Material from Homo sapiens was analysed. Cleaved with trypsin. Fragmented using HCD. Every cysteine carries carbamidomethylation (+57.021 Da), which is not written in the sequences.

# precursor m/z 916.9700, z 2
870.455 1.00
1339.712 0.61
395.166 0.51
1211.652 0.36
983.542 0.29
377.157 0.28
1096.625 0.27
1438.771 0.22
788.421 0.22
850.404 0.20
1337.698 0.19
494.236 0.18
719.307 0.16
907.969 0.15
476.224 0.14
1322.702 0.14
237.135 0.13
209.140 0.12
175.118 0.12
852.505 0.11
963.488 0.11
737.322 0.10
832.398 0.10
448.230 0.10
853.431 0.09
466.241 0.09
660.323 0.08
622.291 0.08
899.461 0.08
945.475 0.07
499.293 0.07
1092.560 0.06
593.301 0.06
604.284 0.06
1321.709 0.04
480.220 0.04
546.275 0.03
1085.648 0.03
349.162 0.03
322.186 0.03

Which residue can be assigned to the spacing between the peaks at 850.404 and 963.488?
The gap amounts to 113.084; the matching residue is leucine or isoleucine (L/I) at residue mass 113.084.

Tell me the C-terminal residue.
R, arginine.

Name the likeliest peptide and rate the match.
- EQHVQDIIPINSHFR (prob. 99%)

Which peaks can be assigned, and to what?
175.118  y1
209.140  internal-HV-CO
237.135  internal-HV
322.186  y2
377.157  b3-H2O
395.166  b3
466.241  a4
476.224  b4-H2O
480.220  internal-HVQD
494.236  b4
546.275  y4
604.284  b5-H2O
622.291  b5
660.323  y5
719.307  b6-H2O
737.322  b6
788.421  y13 2+
832.398  b7-H2O
850.404  b7
853.431  y7-NH3
870.455  y7
907.969  prec-H2O 2+
945.475  b8-H2O
963.488  b8
983.542  y8
1096.625  y9
1211.652  y10
1321.709  y11-H2O
1339.712  y11
1438.771  y12